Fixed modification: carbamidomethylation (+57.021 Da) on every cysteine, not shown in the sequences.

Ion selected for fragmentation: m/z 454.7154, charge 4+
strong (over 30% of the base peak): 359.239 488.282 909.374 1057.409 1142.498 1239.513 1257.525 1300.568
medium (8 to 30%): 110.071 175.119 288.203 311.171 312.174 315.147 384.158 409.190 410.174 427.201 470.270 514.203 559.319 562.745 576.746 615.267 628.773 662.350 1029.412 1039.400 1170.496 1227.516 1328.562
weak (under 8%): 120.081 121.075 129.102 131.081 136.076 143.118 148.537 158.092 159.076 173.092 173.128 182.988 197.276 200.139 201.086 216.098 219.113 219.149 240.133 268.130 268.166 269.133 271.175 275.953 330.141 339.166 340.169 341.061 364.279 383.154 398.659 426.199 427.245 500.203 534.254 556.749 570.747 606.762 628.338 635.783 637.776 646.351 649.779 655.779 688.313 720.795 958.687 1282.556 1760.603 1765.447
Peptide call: SQNIVTDSSSLSAEAIR with a calcium ion in place of two protons (+37.947 Da) (unlocalised) (confidence 90%)
Species: Homo sapiens
Annotated peaks:
- b(12)-H2O, 1239.513
- y(3), 359.239
- y(4), 488.282
- b(12), 1257.525
- a(11), 1142.498
- b(10), 1057.409
- a(13), 1300.568
- y(5), 559.319
- b(10)-H2O, 1039.400
- a(10), 1029.412
- y(1), 175.119
- b(11), 1170.496
- y(4)-H2O, 470.270
- b(13), 1328.562
- y(2), 288.203
- y(12)-H2O²⁺, 628.773
- y(6), 646.351
- y(12)²⁺, 637.776
- b(3), 330.141
- b(4)-NH3, 426.199
- b(2), 216.098
- AE internal, 201.086
- AE-CO internal, 173.092
- SA internal, 159.076
- y(1)-NH3, 158.092
- y(6)-H2O, 628.338
- y(2)-NH3, 271.175
- SA-CO internal, 131.081

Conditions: Sampled organism(s): Homo sapiens. Protein digestion was performed with trypsin. MS used: Orbitrap Fusion Lumos. Peaks come from MaxQuant's processed lists, in which most multiply charged fragments are given as 1+.